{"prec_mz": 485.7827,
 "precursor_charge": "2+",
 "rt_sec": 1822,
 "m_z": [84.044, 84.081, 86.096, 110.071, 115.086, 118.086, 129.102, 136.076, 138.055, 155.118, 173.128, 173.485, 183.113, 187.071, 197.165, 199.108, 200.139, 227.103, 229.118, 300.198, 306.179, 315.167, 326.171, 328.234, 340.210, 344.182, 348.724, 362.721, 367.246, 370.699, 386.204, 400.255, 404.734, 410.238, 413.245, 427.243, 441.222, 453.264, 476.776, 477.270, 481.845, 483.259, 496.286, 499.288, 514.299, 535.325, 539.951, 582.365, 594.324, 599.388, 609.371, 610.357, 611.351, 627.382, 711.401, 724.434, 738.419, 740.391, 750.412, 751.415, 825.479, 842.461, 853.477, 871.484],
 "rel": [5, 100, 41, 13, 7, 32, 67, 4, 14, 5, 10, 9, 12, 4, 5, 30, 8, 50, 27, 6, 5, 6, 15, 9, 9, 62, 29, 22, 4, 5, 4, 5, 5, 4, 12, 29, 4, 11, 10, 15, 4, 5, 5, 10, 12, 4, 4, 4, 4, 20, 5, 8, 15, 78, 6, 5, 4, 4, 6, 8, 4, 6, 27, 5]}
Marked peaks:
  118.086 y1
  344.182 y3
  842.461 y8
  200.139 b2
  328.234 b3
  514.299 b5
  627.382 b6
  724.434 b7
  362.721 b7++
  853.477 b8
  427.243 b8++
  229.118 y2-H2O
  326.171 y3-H2O
  183.113 b2-NH3
  367.246 b4-H2O
  496.286 b5-H2O
  609.371 b6-H2O
  610.357 b6-NH3
  599.388 a6
  825.479 a8
  476.776 p-H2O++
  477.270 p-NH3++
  187.071 internal GE
  199.108 internal PE-CO
  227.103 internal PE
  315.167 internal KGE
  386.204 internal AKGE
  84.044 imm(E-H2O)
  84.081 imm(K-NH3)
  86.096 imm(L/I)
Best hit: KAKGEIPEV
Estimated confidence: 0.99
Also possible: none found
Formula: C43H75N11O14
Mass error: +1.4 ppm
Backbone bonds with an ion: 7 of 8
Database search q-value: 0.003
Source protein: Nuclear RNA export factor 1 (NXF1, Q9UBU9)

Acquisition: The sample comes from Homo sapiens. Sample conditions: run type: fraction series; strain: SK-N-MC expressing HLA-A*02:01; material: cells; health: Ewing sarcoma; treatment: interferon gamma; dose: 100 IU/mL; time: 24 h; extract: HLA class I peptides (bb7.2 immunoprecipitation); fraction: 4. The peptides were measured without protease digestion. MS2 spectra: HCD, acquired on Orbitrap Fusion.